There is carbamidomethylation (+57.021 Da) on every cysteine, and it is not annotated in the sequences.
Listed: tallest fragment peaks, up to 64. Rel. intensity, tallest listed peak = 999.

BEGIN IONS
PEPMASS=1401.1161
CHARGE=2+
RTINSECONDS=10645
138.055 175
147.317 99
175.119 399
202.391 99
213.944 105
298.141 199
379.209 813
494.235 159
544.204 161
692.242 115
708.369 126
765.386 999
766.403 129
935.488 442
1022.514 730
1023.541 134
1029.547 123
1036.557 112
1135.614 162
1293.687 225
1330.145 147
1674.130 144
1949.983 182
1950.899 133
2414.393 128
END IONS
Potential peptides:
1. TSEDGSDCPEAMDLGTLSGIGTLDGFR (confidence 0.90)
Modifications: only the fixed ones; Monoisotopic mass: 2800.2168 Da; Precursor mass error: +0.3 ppm; Intensity explained: 76%; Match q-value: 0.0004; Protein match: Fibrinogen alpha chain (FGA, P02671); Taxon: Homo sapiens; Measured neutral mass: 2800.218 Da; Peptide ends: one end was not made by the enzyme; Order not shown by the fragments: T1-D7, P9-L14, G15-T16, G19-I20, T22-L23, G25-F26
Fragment annotation: {"175.119": "y(1)+", "379.209": "y(3)+", "494.235": "y(4)+", "708.369": "y(6)+", "765.386": "y(7)+", "935.488": "y(9)+", "1022.514": "y(10)+", "1135.614": "y(11)+", "1293.687": "y(13)+", "1949.983": "y(19)+", "692.242": "b(7)+", "298.141": "internal PEA", "544.204": "internal PEAMD"}

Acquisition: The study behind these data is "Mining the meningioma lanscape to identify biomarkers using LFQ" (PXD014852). organism=Homo sapiens. The sample: material: brain tumor tissue; clinical group: meningioma. Digestion: trypsin. MS2 spectra: HCD, acquired on Q Exactive.